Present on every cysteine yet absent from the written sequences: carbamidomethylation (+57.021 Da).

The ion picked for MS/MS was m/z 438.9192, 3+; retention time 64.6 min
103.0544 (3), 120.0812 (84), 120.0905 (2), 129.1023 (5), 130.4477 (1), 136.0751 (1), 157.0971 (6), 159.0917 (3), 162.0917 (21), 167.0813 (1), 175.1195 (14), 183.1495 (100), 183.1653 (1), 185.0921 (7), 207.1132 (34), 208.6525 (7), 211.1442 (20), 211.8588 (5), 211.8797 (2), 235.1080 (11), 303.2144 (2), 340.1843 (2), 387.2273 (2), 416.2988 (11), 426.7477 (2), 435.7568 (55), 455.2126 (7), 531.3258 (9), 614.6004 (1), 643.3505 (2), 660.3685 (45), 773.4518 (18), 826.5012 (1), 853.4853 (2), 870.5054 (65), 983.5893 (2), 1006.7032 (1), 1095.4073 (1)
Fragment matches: y1 +R 175.1195 | y2 +K 303.2144 | y3 +L 416.2988 | y3++ 208.6525 | y4 +D 531.3258 | y5 +E 660.3685 | y6 +I 773.4518 | y6++ 387.2273 | y7 +P 870.5054 | y7++ 435.7568 | y8 +I 983.5893 | b2 +FS 235.1080 | y7-NH3 853.4853 | y7-H2O++ 426.7477 | a2 207.1132 | SP-CO internal 157.0971 | SP-H2O internal 167.0813 | PI-CO internal 183.1495 | SP internal 185.0921 | PI internal 211.1442 | PIE internal 340.1843 | PIED internal 455.2126 | Imm-F 120.0812
Call: FSPIPIEDLKR
Probability: 99%
Chemical formula: C61H99N15O17; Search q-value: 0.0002; From protein: DNA polymerase III subunit delta' (CD630_35490, Q181E8); Taxon: Clostridioides difficile; Measured neutral mass: 1313.736 Da; Order taken from the database: F1-S2

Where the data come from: Sample organism: Clostridioides difficile 630. Sample conditions: strain: 630; material: spores; extract: total spore proteins, urea 8 M. The proteins underwent trypsin digestion. Note that the data were acquired on Q Exactive HF with HCD fragmentation.